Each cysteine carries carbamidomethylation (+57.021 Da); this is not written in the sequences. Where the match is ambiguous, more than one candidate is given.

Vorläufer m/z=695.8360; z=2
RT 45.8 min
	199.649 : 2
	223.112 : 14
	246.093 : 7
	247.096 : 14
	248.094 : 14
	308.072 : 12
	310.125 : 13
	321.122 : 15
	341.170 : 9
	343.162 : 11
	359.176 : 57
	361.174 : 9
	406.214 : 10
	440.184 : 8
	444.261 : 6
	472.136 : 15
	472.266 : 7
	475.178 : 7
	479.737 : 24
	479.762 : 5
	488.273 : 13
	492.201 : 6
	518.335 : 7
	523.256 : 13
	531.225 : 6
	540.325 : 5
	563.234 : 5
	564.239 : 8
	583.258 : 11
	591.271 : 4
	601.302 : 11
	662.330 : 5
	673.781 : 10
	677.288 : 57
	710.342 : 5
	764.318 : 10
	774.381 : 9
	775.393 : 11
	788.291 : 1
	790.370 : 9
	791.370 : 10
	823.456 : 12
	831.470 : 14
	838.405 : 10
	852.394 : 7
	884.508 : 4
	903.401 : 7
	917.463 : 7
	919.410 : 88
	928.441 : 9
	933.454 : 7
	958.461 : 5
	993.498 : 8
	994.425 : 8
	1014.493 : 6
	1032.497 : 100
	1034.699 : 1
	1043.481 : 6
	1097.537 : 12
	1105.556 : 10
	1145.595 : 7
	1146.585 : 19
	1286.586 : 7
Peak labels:
m/z 492.20: y4
m/z 563.23: y5
m/z 677.29: y6
m/z 790.37: y7
m/z 919.41: y8
m/z 1032.50: y9
m/z 1145.60: y10
m/z 246.09: b2
m/z 359.18: b3
m/z 472.27: b4
m/z 601.30: b5
m/z 475.18: y4-NH3
m/z 1014.49: y9-H2O
m/z 341.17: b3-H2O
m/z 444.26: a4
Proposed sequence: NMILELNASDDR, 0.99
Mods: none; Chemical formula: C56H95N17O22S; Monoisotopic mass: 1389.6558 Da; Backbone bonds with an ion: 7 of 11; Order not fixed by the main ion series: N1-M2, S9-R12

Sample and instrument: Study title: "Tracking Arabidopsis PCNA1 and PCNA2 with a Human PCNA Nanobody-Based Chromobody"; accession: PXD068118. The sample analysed here came from Arabidopsis thaliana. Sample conditions: material: flower buds; genotype: pPCNA1-PCNA1-TagRFP expressing; treatment: pull-down with RFP-Trap; extract: formaldehyde cross-linked RFP-Trap immunoprecipitate. Cleavage enzyme: trypsin. The mass spectrometer used for acquisition was timsTOF Pro 2.